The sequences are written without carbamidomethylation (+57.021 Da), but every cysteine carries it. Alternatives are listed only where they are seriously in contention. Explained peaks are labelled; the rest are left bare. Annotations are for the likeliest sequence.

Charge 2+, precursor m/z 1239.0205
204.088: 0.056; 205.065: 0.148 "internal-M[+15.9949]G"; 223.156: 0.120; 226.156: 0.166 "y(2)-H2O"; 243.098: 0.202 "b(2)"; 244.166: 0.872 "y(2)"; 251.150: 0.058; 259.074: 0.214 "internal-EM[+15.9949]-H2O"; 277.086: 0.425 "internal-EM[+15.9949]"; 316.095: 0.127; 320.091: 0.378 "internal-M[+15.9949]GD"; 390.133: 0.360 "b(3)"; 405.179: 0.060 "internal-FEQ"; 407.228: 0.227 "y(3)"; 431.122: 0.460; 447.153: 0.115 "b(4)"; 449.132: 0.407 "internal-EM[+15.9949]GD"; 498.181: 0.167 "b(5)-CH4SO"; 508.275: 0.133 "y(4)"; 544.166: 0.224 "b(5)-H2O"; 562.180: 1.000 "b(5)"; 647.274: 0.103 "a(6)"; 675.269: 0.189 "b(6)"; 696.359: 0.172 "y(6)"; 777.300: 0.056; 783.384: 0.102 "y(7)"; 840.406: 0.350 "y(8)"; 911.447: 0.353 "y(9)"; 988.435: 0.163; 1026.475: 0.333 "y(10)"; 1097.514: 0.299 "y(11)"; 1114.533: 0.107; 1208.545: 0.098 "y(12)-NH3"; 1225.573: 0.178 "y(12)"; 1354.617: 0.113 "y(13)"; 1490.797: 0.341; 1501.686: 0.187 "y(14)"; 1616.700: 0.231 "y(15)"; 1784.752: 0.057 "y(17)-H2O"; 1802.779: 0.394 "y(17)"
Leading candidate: [+42.0106]-AEM[+15.9949]GDIGEDFEQADAGSSTTYPK
Posterior probability: 99%
Theoretical neutral mass: 2476.0224 Da; Matched intensity: 85%; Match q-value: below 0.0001; Protein match: Translation initiation factor 5A-like N-terminal domain-containing protein (DPMN_101013, A0A9D4R7Y2); Protein's organism: Dreissena polymorpha; Residues whose order the peaks leave open: A1-E2, G7-E8, S18-T19, P22-K23

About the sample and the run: Source organism: Dreissena polymorpha. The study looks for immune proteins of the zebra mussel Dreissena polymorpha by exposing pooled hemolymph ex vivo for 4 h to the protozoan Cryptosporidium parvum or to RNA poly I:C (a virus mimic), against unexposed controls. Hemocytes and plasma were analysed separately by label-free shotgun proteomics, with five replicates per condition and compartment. Enzyme: trypsin. The spectra were recorded on Q Exactive HF.